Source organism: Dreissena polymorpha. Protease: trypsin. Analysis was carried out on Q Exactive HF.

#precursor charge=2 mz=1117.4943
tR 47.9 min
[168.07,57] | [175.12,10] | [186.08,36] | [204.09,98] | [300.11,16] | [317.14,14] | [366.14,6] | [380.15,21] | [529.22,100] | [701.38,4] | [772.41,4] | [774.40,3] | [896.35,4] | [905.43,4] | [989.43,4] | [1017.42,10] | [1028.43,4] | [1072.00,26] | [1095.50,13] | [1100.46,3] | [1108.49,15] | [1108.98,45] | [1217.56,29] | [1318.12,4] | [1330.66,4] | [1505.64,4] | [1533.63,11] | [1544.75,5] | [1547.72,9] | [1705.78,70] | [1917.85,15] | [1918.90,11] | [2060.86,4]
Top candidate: C[+57.0215]RPDGTGC[+57.0215]LPSTC[+57.0215]APC[+57.0215]LVGR (fairly confident, 90%)
Mods: carbamidomethylation on C1, carbamidomethylation on C8, carbamidomethylation on C13 and carbamidomethylation on C16
Calculated monoisotopic mass: 2232.9860 Da
Matched intensity: 54%
Backbone bonds with an ion: 8 of 19
Order not shown by the fragments: C1-R2, P3-D4, G5-T6, G7-C8, P10-C13, P15-G19
Marked peaks: y1+ at 175.12, b2-NH3+ at 300.11, b2+ at 317.14, b4+ at 529.22, y6+ at 701.38, y7+ at 772.41, a9+ at 989.43, b9+ at 1017.42, p-H2O++ at 1108.49, p-NH3++ at 1108.98, y11+ at 1217.56, y12+ at 1330.66, b14+ at 1533.63, y14+ at 1547.72, y16+ at 1705.78, y18+ at 1917.85